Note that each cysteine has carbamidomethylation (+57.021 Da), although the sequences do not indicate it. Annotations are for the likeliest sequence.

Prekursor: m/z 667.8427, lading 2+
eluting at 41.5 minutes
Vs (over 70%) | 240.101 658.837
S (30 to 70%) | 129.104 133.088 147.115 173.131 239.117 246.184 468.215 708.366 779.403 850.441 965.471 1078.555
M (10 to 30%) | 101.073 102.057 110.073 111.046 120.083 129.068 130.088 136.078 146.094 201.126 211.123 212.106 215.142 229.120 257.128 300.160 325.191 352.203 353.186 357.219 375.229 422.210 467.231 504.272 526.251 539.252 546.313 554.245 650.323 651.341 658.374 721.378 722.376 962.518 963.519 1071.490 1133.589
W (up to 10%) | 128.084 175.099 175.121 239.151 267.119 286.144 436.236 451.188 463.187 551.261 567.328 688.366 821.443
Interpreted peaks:
| m/z | ion |
|---|---|
| 147.115 | y1 +K |
| 246.184 | y2 +V |
| 375.229 | y3 +E |
| 504.272 | y4 +E |
| 651.341 | y5 +F |
| 708.366 | y6 +G |
| 779.403 | y7 +A |
| 850.441 | y8 +A |
| 965.471 | y9 +D |
| 1078.555 | y10 +L |
| 257.128 | b2 +QQ |
| 129.104 | y1-H2O |
| 130.088 | y1-NH3 |
| 357.219 | y3-H2O |
| 239.117 | b2-H2O |
| 240.101 | b2-NH3 |
| 352.203 | b3-H2O |
| 353.186 | b3-NH3 |
| 467.231 | b4-H2O |
| 468.215 | b4-NH3 |
| 539.252 | b5-NH3 |
| 1071.490 | b10-H2O |
| 101.073 | a1 |
| 658.837 | precursor-H2O 2+ |
| 129.068 | internal AG |
| 201.126 | internal LD-CO |
| 229.120 | internal LD |
| 300.160 | internal LDA |
| 463.187 | internal GFEE |
| 102.057 | imm. E |
| 120.083 | imm. F |
Candidates, best first:
1) QQLDAAGFEEVK (0.99)
Modifications: none
Elemental formula: C58H91N15O21
Mass error: +14.6 ppm
Matched intensity: 69%
Protein: Nicotinate phosphoribosyltransferase (CKN69_00225, A0A2R7ZXR6)
Protein positions: 277-288

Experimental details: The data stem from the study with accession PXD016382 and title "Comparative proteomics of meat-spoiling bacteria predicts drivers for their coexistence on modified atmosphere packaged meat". The sample: material: bacterial cells; medium: meat simulation medium; time: exponential growth phase. Proteins were subjected to digestion with trypsin. Acquisition details: instrument Q Exactive HF-X, fragmentation HCD.